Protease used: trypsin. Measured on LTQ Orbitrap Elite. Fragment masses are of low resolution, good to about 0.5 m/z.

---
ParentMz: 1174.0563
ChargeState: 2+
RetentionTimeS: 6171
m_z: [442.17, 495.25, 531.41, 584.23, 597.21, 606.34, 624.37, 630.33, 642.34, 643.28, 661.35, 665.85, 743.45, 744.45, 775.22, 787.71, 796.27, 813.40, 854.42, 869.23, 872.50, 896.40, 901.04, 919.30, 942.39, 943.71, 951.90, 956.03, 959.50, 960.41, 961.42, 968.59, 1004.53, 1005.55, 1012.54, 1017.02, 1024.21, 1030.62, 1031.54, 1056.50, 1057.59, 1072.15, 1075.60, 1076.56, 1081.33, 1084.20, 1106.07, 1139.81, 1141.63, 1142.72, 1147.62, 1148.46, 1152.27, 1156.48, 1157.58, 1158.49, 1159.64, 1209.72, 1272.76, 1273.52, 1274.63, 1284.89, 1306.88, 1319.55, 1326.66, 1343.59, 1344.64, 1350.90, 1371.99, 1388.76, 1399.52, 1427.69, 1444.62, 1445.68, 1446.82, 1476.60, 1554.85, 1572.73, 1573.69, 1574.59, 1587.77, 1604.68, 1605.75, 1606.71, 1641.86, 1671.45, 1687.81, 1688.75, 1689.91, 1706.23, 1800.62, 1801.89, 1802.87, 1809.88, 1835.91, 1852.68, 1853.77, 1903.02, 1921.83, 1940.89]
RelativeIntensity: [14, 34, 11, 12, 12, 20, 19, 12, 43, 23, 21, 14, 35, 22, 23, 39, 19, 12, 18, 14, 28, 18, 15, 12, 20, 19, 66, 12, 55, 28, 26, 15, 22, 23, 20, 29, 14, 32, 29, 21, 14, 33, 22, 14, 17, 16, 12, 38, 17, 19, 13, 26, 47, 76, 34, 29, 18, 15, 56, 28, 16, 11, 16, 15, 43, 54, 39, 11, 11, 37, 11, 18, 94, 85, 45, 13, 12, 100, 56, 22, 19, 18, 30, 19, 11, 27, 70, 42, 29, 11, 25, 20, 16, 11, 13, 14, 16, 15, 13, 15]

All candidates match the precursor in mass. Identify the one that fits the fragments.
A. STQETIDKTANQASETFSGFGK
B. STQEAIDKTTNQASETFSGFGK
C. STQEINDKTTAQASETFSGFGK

STQETIDKTANQASETFSGFGK (A).

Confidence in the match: 0.99
Matched peaks: y15 1572.73; y14 1444.62; y14 isotope 1445.68; y16 1687.81; y18++ 951.90; y12 1272.76; y15 isotope 1573.69; y9 959.50; y13 1343.59; y6 642.34; y13-NH3 1326.66; y16 isotope 1688.75; y13 isotope 1344.64; b13 1388.76; y7 743.45; y5 495.25; y10 1030.62; y9 isotope 960.41; y8 872.50; b7 775.22; y7 isotope 744.45; b10 1075.60; b9 1004.53; y10-H2O 1012.54; y9-NH3 942.39; y6-H2O 624.37; b15-NH3 1587.77; b15 1604.68; y14-NH3 1427.69; y8-H2O 854.42; y17++ 901.04; b10 isotope 1076.56; b18-H2O 1921.83; b17-NH3 1835.91